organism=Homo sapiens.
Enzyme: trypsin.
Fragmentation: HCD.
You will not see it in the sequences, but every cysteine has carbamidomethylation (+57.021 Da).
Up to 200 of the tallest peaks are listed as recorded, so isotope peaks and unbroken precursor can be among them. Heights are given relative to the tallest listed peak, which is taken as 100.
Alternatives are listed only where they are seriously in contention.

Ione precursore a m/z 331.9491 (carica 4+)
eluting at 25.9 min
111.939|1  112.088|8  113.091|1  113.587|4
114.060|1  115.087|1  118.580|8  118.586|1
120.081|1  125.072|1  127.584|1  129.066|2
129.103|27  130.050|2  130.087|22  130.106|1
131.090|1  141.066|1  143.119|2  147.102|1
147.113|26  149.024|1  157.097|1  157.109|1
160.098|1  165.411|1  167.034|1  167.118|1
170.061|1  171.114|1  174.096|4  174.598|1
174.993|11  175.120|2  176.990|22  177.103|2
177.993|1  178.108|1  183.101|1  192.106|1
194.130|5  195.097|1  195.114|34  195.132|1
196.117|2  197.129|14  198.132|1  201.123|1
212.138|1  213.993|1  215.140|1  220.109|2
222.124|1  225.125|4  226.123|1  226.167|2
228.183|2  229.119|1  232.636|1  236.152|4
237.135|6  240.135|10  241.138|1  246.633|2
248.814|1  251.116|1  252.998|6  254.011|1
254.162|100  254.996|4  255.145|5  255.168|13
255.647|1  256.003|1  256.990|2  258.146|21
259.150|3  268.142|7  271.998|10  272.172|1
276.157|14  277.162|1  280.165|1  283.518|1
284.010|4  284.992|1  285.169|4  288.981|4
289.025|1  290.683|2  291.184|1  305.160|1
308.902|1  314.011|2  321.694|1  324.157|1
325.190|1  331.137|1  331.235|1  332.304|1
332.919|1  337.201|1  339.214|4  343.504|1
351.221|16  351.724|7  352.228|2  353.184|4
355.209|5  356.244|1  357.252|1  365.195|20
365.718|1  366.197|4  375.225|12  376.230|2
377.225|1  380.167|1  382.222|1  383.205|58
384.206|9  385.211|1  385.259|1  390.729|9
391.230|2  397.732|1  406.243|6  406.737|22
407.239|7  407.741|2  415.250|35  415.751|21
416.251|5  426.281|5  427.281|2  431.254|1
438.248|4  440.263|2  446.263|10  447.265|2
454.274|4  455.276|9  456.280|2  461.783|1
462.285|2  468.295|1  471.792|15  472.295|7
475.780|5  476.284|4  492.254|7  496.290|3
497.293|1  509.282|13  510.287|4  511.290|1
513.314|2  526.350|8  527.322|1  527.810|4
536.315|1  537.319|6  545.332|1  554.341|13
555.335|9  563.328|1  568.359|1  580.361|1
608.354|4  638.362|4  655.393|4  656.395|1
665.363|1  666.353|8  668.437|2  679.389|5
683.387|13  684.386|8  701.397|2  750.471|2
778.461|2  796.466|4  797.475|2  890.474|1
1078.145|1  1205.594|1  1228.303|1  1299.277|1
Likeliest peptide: RPELQRVAVEK (prob. 99%)
Mods: none
Monoisotopic mass: 1323.7623 Da
Mass error: +3.8 ppm
Matched intensity: 61%
Protein's organism: Homo sapiens
Neutral mass: 1323.767 Da
Residues the ladder does not order: R1-P2
Interpreted peaks: 254.16 -> b(2), 383.21 -> b(3), 415.25 -> y(7) 2+, 129.10 -> y(1)-H2O, 147.11 -> y(1), 130.09 -> y(1)-NH3, 406.74 -> y(7)-NH3 2+, 258.15 -> y(2)-H2O, 415.75 -> y(7) 2+ M+1, 365.20 -> b(3)-H2O, 351.22 -> y(6) 2+, 471.79 -> y(8) 2+, 276.16 -> y(2), 255.17 -> b(2) M+1, 375.23 -> y(3), 446.26 -> y(4), 240.14 -> b(4)-NH3 2+, 390.73 -> b(6) 2+, 455.28 -> int. QRVA, 384.21 -> b(3) M+1, 112.09 -> Imm-R-NH3, 118.58 -> b(2)-H2O 2+, 351.72 -> y(6) 2+ M+1, 472.30 -> y(8) 2+ M+1, 407.24 -> y(7)-NH3 2+ M+1, 406.24 -> y(7)-H2O 2+, 237.14 -> b(2)-NH3, 475.78 -> b(8) 2+, 416.25 -> y(7) 2+ M+2, 426.28 -> int. RVAV, 355.21 -> a(3), 236.15 -> b(2)-H2O, 366.20 -> b(3)-H2O M+1, 285.17 -> int. QR, 476.28 -> b(8) 2+ M+1, 496.29 -> b(4), 259.15 -> y(2)-H2O M+1, 391.23 -> b(6) 2+ M+1, 376.23 -> y(3) M+1, 440.26 -> b(7) 2+, 456.28 -> int. QRVA M+1, 143.12 -> int. VA-CO, 226.17 -> a(2), 447.27 -> y(4) M+1, 352.23 -> y(6) 2+ M+2, 427.28 -> int. RVAV M+1, 407.74 -> y(7)-NH3 2+ M+2, 497.29 -> b(4) M+1, 229.12 -> int. VE, 527.32 -> y(5)-H2O, 545.33 -> y(5), 183.10 -> b(3)-H2O 2+, 536.32 -> y(9) 2+, 468.30 -> a(4), 171.11 -> int. VA, 431.25 -> b(7)-H2O 2+, 130.11 -> y(1)-H2O M+1, 277.16 -> y(2) M+1, 201.12 -> int. VE-CO, 385.21 -> b(3) M+2, 131.09 -> y(1)-NH3 M+1, 127.58 -> b(2) 2+, 192.11 -> b(3) 2+, 113.09 -> Imm-R-NH3 M+1